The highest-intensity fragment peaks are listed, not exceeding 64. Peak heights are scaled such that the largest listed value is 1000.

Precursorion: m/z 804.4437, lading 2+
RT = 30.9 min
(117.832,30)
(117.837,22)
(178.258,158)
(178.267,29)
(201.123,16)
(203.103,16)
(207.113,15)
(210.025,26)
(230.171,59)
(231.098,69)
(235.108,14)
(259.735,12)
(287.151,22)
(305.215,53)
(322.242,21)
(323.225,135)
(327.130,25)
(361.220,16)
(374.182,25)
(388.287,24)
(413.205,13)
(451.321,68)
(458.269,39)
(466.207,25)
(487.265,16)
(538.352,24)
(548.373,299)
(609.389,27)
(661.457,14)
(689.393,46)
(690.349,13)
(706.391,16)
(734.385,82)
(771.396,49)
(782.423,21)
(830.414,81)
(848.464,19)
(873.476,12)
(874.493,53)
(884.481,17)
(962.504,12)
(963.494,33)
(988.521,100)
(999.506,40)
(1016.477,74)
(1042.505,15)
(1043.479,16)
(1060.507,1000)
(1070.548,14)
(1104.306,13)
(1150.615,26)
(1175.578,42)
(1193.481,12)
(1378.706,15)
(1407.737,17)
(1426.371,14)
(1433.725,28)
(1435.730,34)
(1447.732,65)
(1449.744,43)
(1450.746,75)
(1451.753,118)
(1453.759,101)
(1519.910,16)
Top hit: TEISFRPNDPK[TMTpro]
Confidence in the match: 0.40
Other possibilities: none of these (prob. 0.60)
Peak assignments:
ion	m/z
y1	451.321
y2	548.373
y5	874.493
y9^2+	689.393
b2	231.098
b6	734.385
b9	1060.507
b4-18	413.205
b9-18	1042.505
b9-17	1043.479
a2	203.103
a6	706.391
internal IS	201.123
internal SF-28	207.113
internal SF	235.108
internal PND	327.130
tag ion	305.215

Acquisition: Taxon: Mus musculus. Sample conditions: material: heart. For digestion, trypsin was used. Fragmentation was carried out by HCD, with Orbitrap Fusion Lumos as the instrument.